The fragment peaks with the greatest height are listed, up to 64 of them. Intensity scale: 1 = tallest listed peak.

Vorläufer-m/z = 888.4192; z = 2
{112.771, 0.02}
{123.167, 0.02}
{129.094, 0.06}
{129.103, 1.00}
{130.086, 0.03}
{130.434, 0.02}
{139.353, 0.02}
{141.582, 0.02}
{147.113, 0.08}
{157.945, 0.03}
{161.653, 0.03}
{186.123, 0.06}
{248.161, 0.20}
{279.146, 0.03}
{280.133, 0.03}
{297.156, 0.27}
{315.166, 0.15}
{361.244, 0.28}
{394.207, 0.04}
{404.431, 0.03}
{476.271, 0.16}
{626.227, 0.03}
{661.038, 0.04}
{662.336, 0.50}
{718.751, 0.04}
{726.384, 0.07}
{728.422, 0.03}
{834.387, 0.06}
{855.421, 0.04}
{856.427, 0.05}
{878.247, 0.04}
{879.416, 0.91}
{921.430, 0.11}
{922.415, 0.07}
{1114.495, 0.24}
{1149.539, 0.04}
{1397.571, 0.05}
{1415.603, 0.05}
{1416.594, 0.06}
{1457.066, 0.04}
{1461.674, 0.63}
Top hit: EGKPGGTVESGN(+0.98)GEDLTK
How sure: near certain, 99%
Molecular formula: C72H118N20O32
Share of listed intensity explained: 89%
Ion assignments:
y1: 147.113
y2: 248.161
y3: 361.244
y4: 476.271
y6: 662.336
y8: 834.387
y9: 921.430
y11: 1149.539
y15: 1461.674
b3: 315.166
b8: 726.384
b9: 855.421
b12: 1114.495
b15: 1415.603
y1-H2O: 129.103
y1-NH3: 130.086
b3-H2O: 297.156
b4-H2O: 394.207
b15-H2O: 1397.571
precursor-H2O 2+: 879.416
int(GK): 186.123
b15 iso1: 1416.594

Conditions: Species: Homo sapiens. Digestion protease: trypsin. Fragmentation by HCD.